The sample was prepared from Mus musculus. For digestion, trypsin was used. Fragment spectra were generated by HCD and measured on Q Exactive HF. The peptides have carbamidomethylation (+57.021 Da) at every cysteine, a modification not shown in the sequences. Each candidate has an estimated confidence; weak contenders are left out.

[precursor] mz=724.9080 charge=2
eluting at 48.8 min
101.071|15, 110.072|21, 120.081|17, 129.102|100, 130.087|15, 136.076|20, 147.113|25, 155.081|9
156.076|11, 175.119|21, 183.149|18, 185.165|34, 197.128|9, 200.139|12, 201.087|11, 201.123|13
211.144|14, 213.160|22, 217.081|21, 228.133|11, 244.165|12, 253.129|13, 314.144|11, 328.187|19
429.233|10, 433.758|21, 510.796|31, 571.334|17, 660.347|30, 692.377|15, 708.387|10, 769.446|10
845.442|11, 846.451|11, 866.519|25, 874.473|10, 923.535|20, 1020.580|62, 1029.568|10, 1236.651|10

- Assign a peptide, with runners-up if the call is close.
  VLDTPGPPQNLAVK [high, 99%]

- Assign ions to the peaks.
  147.113 (y_1 +K), 769.446 (y_7), 866.519 (y_8 +P), 433.758 (y_8++), 923.535 (y_9 +G), 1020.580 (y_10 +P), 510.796 (y_10++), 1236.651 (y_12 +DT), 213.160 (b_2 +VL), 328.187 (b_3 +D), 429.233 (b_4 +T), 129.102 (y_1-H2O), 130.087 (y_1-NH3), 185.165 (a_2), 101.071 (Q immonium)

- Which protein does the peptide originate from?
  Titin (Ttn, A2ASS6), residues 25901 to 25914.

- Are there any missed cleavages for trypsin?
  Missed sites: 0.